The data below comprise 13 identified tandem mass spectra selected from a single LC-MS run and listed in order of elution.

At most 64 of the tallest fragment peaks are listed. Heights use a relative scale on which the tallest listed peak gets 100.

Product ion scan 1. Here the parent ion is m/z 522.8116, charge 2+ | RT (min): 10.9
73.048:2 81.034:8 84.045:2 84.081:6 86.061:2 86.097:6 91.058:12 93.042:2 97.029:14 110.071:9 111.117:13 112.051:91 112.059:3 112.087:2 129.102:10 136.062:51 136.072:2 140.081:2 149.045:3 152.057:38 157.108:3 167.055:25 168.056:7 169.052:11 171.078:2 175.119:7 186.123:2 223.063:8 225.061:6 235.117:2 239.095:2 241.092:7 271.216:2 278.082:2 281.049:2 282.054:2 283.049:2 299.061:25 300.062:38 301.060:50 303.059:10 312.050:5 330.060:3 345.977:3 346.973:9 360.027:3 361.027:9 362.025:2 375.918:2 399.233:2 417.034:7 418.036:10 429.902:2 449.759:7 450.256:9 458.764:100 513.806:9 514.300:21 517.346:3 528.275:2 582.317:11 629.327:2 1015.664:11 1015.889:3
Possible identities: {"RIEETLRK": "90%"}
Molecular formula: C44H81N15O14 | Protein's organism: Caulobacter vibrioides | Observed mass: 1043.609 Da
Marked peaks: 514.300 -> p-NH3++; 129.102 -> y1-H2O+; 513.806 -> p-H2O++; 449.759 -> b7++; 86.097 -> immonium L/I; 84.081 -> immonium K-NH3; 517.346 -> y4+; 528.275 -> b4+; 112.087 -> immonium R-NH3; 399.233 -> b3+; 84.045 -> immonium E-H2O; 629.327 -> b5+

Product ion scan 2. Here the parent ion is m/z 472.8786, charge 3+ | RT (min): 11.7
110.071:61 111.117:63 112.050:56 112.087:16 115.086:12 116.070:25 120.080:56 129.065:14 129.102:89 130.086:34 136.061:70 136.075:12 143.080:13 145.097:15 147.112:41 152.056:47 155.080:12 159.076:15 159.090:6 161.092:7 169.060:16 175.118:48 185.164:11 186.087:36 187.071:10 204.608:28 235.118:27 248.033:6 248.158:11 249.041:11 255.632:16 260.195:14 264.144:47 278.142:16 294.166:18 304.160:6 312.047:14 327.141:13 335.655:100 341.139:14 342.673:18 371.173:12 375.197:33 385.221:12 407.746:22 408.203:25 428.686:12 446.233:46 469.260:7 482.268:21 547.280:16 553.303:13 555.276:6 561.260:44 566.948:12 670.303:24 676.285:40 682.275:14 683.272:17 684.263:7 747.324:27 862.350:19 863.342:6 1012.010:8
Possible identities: {"RHNFDADDAAER": "99%"}
Molecular formula: C57H85N21O22 | Protein's organism: Caulobacter vibrioides | Observed mass: 1415.614 Da
Marked peaks: 335.655 -> b5++; 110.071 -> immonium H; 120.080 -> immonium F; 175.118 -> y1+; 446.233 -> y4+; 561.260 -> y5+; 676.285 -> y6+; 375.197 -> y3+; 204.608 -> b3++; 747.324 -> y7+; 670.303 -> b5+; 862.350 -> y8+; 294.166 -> b2+; 112.087 -> immonium R-NH3; 278.142 -> b4++; 327.141 -> b5-NH3++; 428.686 -> b7++; 371.173 -> b6++; 555.276 -> b4+; 304.160 -> y2+

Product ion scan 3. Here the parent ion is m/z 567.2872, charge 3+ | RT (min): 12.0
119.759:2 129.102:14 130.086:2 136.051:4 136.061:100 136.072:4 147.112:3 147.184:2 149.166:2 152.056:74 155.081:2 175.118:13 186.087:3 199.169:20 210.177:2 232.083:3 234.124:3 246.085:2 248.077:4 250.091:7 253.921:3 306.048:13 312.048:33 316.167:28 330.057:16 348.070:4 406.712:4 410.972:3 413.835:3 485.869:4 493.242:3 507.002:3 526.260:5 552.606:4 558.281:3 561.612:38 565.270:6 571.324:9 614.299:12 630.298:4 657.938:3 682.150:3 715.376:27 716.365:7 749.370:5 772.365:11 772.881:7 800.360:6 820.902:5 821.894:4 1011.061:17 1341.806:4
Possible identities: {"RLATESGPAGEGGGRER": "90%"}
Molecular formula: C67H114N26O26 | Protein's organism: Caulobacter vibrioides | Observed mass: 1698.840 Da
Marked peaks: 561.612 -> p-NH3+++; 316.167 -> y6++; 715.376 -> b7+; 175.118 -> y1+; 614.299 -> y6-NH3+; 772.365 -> y16++; 571.324 -> b5+; 800.360 -> y8-NH3+; 565.270 -> y12++; 526.260 -> b11-H2O++; 406.712 -> b8++; 493.242 -> y10++

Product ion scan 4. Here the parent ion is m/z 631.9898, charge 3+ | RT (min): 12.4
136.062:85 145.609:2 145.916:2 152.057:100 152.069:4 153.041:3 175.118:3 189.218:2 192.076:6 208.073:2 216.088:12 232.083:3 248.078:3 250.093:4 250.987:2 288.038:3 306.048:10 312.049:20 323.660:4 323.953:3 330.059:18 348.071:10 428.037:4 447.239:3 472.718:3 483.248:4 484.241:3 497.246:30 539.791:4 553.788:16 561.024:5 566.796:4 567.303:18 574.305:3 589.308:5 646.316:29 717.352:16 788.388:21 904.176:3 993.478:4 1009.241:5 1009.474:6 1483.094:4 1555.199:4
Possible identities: {"TRTHAPASGNLAAPSSAER": "90%"}
Molecular formula: C77H128N28O28 | Protein's organism: Caulobacter vibrioides | Observed mass: 1892.948 Da
Marked peaks: 497.246 -> b10++; 646.316 -> y6+; 788.388 -> y8+; 567.303 -> b5+; 553.788 -> b11++; 717.352 -> y7+; 589.308 -> b12++; 993.478 -> b10+; 323.660 -> y6++; 175.118 -> y1+

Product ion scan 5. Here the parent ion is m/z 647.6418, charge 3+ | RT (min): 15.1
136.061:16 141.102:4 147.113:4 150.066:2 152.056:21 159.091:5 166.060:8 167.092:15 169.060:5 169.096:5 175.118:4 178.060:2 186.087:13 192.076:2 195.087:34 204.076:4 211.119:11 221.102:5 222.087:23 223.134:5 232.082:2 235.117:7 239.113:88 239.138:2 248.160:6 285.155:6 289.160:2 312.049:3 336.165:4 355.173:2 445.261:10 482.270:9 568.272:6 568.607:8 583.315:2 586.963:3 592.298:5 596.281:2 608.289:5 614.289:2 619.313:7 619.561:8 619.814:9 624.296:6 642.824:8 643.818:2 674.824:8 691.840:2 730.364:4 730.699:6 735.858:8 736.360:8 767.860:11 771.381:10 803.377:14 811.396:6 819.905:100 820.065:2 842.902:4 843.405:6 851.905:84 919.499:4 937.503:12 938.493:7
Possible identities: {"THPAWTGGNAQLM(+15.99)DRGGR": "90%"}
Molecular formula: C80H125N29O26S | Protein's organism: Caulobacter vibrioides | Observed mass: 1939.904 Da
Marked peaks: 819.905 -> y16-CH4SO++; 239.113 -> b2+; 851.905 -> y16++; 803.377 -> y15++; 767.860 -> y14++; 211.119 -> a2+; 445.261 -> y4+; 771.381 -> y15-CH4SO++; 736.360 -> y14-CH4SO++ 13C; 735.858 -> y14-CH4SO++; 568.607 -> y16+++ 13C; 642.824 -> y13-CH4SO++; 674.824 -> y13++; 568.272 -> y16+++; 624.296 -> y12++; 843.405 -> y16-H2O++ 13C; 592.298 -> y12-CH4SO++; 159.091 -> immonium W; 221.102 -> b2-H2O+; 223.134 -> y4++; 336.165 -> b3+; 175.118 -> y1+; 842.902 -> y16-H2O++; 289.160 -> y3+; 355.173 -> PAW internal

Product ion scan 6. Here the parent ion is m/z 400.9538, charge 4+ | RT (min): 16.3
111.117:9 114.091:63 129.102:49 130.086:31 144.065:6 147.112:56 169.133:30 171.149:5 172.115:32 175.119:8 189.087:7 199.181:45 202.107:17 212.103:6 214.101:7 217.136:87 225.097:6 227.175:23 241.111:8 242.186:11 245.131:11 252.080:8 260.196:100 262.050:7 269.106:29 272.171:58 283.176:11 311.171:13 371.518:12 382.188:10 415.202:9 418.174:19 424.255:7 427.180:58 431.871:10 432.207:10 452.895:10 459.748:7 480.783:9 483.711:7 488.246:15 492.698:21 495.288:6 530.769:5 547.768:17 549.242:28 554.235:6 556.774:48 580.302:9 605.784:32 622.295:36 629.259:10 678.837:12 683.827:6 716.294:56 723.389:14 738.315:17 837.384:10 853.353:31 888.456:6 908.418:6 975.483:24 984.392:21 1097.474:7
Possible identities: {"MLLMHSNNREDIK": "99%"}
Molecular formula: C66H113N21O21S2 | Protein's organism: Caulobacter vibrioides | Observed mass: 1599.786 Da
Marked peaks: 260.196 -> y2+; 217.136 -> a2+; 147.112 -> y1+; 129.102 -> y1-H2O+; 556.774 -> y9++; 622.295 -> y10++; 130.086 -> y1-NH3+; 975.483 -> y8+; 547.768 -> y9-H2O++; 488.246 -> y8++; 371.518 -> y9+++; 678.837 -> y11++; 245.131 -> b2+; 242.186 -> y2-H2O+; 452.895 -> y11+++; 382.188 -> LMH internal; 415.202 -> y10+++; 888.456 -> y7+

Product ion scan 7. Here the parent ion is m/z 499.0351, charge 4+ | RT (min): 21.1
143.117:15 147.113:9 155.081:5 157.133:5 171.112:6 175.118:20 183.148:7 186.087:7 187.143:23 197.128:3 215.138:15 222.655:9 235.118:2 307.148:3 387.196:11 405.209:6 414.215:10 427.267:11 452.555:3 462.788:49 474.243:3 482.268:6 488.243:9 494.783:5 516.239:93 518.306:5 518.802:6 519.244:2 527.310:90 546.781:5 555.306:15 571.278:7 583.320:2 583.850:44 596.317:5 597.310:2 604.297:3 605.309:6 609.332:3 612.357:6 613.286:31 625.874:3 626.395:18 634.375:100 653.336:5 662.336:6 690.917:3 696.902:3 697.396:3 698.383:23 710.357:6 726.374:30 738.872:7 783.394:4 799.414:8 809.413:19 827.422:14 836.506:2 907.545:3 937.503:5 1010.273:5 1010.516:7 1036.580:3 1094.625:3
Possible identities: {"RTEEPITLEAARPQIIR": "99%"}
Molecular formula: C86H149N27O27 | Protein's organism: Caulobacter vibrioides | Observed mass: 1992.111 Da
Marked peaks: 634.375 -> y11++; 516.239 -> b4+; 527.310 -> y9++; 462.788 -> y8++; 583.850 -> y10++; 613.286 -> b5+; 726.374 -> b6+; 187.143 -> IT-CO internal; 698.383 -> a6+; 175.118 -> y1+; 809.413 -> b7-H2O+; 626.395 -> y5+; 215.138 -> IT internal; 827.422 -> b7+; 427.267 -> y7++; 387.196 -> b3+; 414.215 -> b7++; 488.243 -> a4+; 405.209 -> b7-H2O++; 518.306 -> y9-H2O++; 690.917 -> y12++; 197.128 -> IT-H2O internal; 307.148 -> b5++; 907.545 -> y8-NH3+; 1036.580 -> y9-NH3+; 836.506 -> y7-NH3+; 597.310 -> b11-H2O++

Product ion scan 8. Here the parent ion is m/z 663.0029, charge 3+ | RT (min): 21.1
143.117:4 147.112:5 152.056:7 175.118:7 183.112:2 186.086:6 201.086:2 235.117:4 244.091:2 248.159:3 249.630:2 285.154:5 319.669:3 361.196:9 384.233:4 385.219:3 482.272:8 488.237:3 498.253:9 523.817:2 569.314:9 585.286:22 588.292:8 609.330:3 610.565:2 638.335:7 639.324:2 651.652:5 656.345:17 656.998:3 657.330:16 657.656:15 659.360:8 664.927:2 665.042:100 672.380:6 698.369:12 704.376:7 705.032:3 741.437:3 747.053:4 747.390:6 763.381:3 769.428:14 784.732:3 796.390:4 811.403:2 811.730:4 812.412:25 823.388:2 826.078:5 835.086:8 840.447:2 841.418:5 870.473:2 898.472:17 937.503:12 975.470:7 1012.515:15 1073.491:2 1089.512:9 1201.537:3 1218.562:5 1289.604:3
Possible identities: {"RVQGQSLENYNLSHWR": "99%"}
Molecular formula: C86H131N29O26 | Protein's organism: Caulobacter vibrioides | Observed mass: 1985.987 Da
Marked peaks: 812.412 -> y6+; 585.286 -> y4+; 656.345 -> b6+; 898.472 -> b8+; 657.330 -> p-NH3+++; 1012.515 -> b9+; 769.428 -> b7+; 698.369 -> y5+; 498.253 -> y3+; 1089.512 -> y8+; 361.196 -> y2+; 569.314 -> b5+; 588.292 -> b10++; 638.335 -> b6-H2O+; 975.470 -> y7+; 175.118 -> y1+; 186.086 -> QG internal; 1218.562 -> y9+; 285.154 -> VQG internal; 384.233 -> b3+; 656.998 -> p-H2O+++; 1289.604 -> b11+; 319.669 -> b6-H2O++; 488.237 -> y7++; 385.219 -> b7++; 741.437 -> a7+; 1201.537 -> y9-NH3+; 244.091 -> EN internal; 249.630 -> y3++; 870.473 -> a8+; 639.324 -> b6-NH3+

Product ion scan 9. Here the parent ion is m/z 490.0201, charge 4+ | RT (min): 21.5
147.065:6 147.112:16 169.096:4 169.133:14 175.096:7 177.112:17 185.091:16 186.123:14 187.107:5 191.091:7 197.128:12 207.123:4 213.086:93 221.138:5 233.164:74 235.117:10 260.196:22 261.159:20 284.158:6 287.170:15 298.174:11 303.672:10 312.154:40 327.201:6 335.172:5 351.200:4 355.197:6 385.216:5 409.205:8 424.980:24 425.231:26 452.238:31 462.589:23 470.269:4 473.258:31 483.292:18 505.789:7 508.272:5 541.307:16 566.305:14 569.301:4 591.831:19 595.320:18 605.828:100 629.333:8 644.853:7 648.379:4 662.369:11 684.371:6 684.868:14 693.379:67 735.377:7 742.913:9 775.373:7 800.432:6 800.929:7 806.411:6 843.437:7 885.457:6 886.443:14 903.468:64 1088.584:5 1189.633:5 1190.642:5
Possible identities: {"IFPDVPVTGKPAEVRM(+15.99)GK": "99%"}
Molecular formula: C88H145N23O25S | Protein's organism: Caulobacter vibrioides | Observed mass: 1956.051 Da
Marked peaks: 233.164 -> a2+; 693.379 -> y13++; 903.468 -> y8+; 312.154 -> PDV internal; 452.238 -> y8++; 425.231 -> y16++++ 13C; 424.980 -> y16++++; 462.589 -> y13+++; 261.159 -> b2+; 595.320 -> y11++; 483.292 -> PVTGK internal; 147.112 -> y1+; 287.170 -> y3-CH4SO+; 684.868 -> y13-NH3++; 886.443 -> y8-NH3+; 186.123 -> y2-H2O+; 566.305 -> y16+++; 298.174 -> PVT internal; 303.672 -> y5++; 742.913 -> y14++; 409.205 -> PDVP internal; 644.853 -> y12++; 735.377 -> y6+; 800.929 -> y15++ 13C; 355.197 -> PVTG internal; 806.411 -> y7+; 684.371 -> y13-H2O++; 800.432 -> y15++; 885.457 -> y8-H2O+; 385.216 -> EVR internal; 508.272 -> PDVPV internal; 187.107 -> y2-NH3+; 1088.584 -> y10+; 1190.642 -> y11+ 13C; 1189.633 -> y11+

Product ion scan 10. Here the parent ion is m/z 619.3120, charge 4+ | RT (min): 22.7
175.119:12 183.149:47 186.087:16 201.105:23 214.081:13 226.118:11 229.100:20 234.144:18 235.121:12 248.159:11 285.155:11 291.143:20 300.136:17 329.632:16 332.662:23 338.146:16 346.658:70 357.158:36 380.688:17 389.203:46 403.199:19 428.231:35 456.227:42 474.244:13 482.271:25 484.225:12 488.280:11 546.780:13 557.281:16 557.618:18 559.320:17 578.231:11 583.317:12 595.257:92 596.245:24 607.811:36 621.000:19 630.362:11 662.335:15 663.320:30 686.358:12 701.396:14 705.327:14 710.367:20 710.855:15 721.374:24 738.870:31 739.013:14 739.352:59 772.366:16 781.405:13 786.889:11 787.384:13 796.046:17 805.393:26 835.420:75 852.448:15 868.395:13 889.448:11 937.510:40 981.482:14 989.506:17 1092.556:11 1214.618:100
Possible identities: {"GTHNGQPIPMAGVPQHAAEAYLSK": "90%"}
Molecular formula: C108H168N32O33S | Protein's organism: Caulobacter vibrioides | Observed mass: 2473.219 Da
Marked peaks: 1214.618 -> y11+; 595.257 -> b6+; 835.420 -> y16++; 346.658 -> b7++; 456.227 -> PMAGV internal; 357.158 -> PMAG internal; 607.811 -> y11++; 805.393 -> b8+; 721.374 -> y14++; 710.367 -> y6+; 403.199 -> b8++; 557.618 -> y16+++ 13C; 234.144 -> y2+; 989.506 -> y9+; 300.136 -> PMA internal; 338.146 -> b7-NH3++; 557.281 -> y16+++; 852.448 -> y8+; 781.405 -> y7+; 787.384 -> b8-H2O+; 786.889 -> y15++; 578.231 -> b6-NH3+

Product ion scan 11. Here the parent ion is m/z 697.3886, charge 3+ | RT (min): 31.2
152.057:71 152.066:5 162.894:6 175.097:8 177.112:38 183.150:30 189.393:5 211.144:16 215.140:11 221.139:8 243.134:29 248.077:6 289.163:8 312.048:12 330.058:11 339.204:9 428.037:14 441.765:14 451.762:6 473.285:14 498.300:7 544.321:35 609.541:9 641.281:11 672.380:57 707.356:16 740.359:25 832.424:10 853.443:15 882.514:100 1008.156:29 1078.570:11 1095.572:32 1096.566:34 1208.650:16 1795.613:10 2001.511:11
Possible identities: {"ELIPQHMFVIPIQAAIGGR": "90%"}
Molecular formula: C96H156N26O24S | Protein's organism: Caulobacter vibrioides | Observed mass: 2089.144 Da
Marked peaks: 882.514 -> y9+; 672.380 -> y7+; 544.321 -> y6+; 1095.572 -> b9+; 183.150 -> IP-CO internal; 243.134 -> b2+; 740.359 -> PQHMFV internal; 211.144 -> IP internal; 1208.650 -> b10+; 473.285 -> y5+; 441.765 -> y9++; 215.140 -> a2+; 339.204 -> IPQ internal; 289.163 -> y3+; 498.300 -> y10++

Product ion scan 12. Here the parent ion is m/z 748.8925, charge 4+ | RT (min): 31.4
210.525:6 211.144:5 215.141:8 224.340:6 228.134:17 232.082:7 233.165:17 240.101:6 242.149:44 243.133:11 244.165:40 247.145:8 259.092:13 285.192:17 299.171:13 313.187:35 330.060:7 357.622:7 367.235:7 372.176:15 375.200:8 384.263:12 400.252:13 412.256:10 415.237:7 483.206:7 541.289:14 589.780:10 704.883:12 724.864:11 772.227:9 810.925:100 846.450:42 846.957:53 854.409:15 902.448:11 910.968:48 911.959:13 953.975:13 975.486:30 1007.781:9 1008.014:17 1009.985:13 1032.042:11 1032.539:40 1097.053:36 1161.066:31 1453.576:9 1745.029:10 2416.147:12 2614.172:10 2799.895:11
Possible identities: {"ALGAVFIEELEEAPDDRPVVFSAHGVPK": "90%"}
Molecular formula: C136H210N34O42 | Protein's organism: Caulobacter vibrioides | Observed mass: 2991.541 Da
Marked peaks: 810.925 -> y15++; 846.957 -> y16++ 13C; 910.968 -> y17++; 242.149 -> b3+; 846.450 -> y16++; 244.165 -> y2+; 313.187 -> b4+; 1161.066 -> y21++; 975.486 -> y18++; 228.134 -> GAV internal; 285.192 -> a4+; 372.176 -> IEE internal; 400.252 -> y4+; 259.092 -> EE internal; 704.883 -> y13++; 1032.042 -> y19++; 902.448 -> y17-NH3++; 243.133 -> IE internal; 412.256 -> b5+; 215.141 -> IE-CO internal; 375.200 -> GAVF internal; 247.145 -> VF internal

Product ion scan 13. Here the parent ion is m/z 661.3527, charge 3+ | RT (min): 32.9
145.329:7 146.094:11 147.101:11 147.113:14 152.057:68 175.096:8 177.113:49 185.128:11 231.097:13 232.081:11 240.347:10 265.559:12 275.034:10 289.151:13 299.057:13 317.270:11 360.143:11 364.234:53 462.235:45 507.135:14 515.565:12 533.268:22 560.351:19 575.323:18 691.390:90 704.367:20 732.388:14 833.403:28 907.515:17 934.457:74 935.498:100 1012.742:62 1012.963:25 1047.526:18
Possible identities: {"LLHPVMPFITEELWEK": "99%"}
Molecular formula: C95H144N20O24S | Protein's organism: Caulobacter vibrioides | Observed mass: 1981.036 Da
Marked peaks: 691.390 -> b6+; 934.457 -> y7+; 364.234 -> b3+; 462.235 -> y3+; 833.403 -> y6+; 704.367 -> y5+; 560.351 -> b5+; 575.323 -> y4+; 1047.526 -> y8+; 147.113 -> y1+; 231.097 -> TE internal; 360.143 -> TEE internal

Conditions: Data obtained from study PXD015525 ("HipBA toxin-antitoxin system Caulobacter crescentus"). The sample analysed here came from Caulobacter vibrioides NA1000. Sample conditions: strain: NA1000; material: cells; genotype: wild type; time: exponential phase; medium: PYE; extract: SCX fraction, IMAC phosphopeptide enrichment. Enzyme used for proteolysis: trypsin. Spectra were recorded on Q Exactive using HCD fragmentation.